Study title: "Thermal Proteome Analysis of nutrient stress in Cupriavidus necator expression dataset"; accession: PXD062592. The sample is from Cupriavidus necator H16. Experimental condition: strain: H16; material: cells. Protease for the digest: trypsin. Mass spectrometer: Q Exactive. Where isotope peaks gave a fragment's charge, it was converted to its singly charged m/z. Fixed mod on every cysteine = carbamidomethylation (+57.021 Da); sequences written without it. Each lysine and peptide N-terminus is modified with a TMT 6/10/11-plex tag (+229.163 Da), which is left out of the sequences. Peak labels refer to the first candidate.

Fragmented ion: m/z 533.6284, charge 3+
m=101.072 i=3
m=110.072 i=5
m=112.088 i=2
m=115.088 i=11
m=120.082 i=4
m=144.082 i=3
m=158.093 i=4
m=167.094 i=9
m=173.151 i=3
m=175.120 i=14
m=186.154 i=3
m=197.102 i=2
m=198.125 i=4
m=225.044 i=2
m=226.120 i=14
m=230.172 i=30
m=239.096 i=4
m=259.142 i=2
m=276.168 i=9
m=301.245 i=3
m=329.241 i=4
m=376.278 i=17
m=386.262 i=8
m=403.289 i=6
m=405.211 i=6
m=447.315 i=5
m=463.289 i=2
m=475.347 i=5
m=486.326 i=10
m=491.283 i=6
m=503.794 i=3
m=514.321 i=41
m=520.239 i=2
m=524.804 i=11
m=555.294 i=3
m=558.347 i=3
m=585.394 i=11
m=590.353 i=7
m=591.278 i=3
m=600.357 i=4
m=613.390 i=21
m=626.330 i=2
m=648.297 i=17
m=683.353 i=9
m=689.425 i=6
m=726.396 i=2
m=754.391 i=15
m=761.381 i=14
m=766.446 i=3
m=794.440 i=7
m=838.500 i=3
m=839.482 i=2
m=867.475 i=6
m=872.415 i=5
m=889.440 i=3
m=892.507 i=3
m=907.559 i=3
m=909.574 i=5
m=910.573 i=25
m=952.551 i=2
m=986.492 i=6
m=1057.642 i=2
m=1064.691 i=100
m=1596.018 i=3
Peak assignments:
y1 +R: 175.12
y2 +T: 276.17
y3 +E: 405.21
y4 +D: 520.24
y5 +A: 591.28
y6 +G: 648.30
y7 +L: 761.38
y8 +Q: 889.44
y9 +P: 986.49
b1 +V: 329.24
b2 +G: 386.26
b3 +Q: 514.32
b4 +V: 613.39
b6 +PQ: 838.50
y1-NH3: 158.09
y2-NH3: 259.14
y8-NH3: 872.42
a1: 301.25
a3: 486.33
a4: 585.39
immonium Q: 101.07
immonium R-NH3: 112.09
intact tag: 230.17
Candidates, best first:
1) VGQVPQLGADETR, 99%
Formula: C65[13C]4H116N19[15N]O23 | Monoisotopic mass: 1597.8627 Da | Mass error: +0.4 ppm | Explained intensity: 40% | Bond coverage: 12 of 12 | From protein: NADP-dependent succinate-semialdehyde dehydrogenase I (gabD3, Q0K100) | Species: Cupriavidus necator | Residues whose order the peaks leave open: none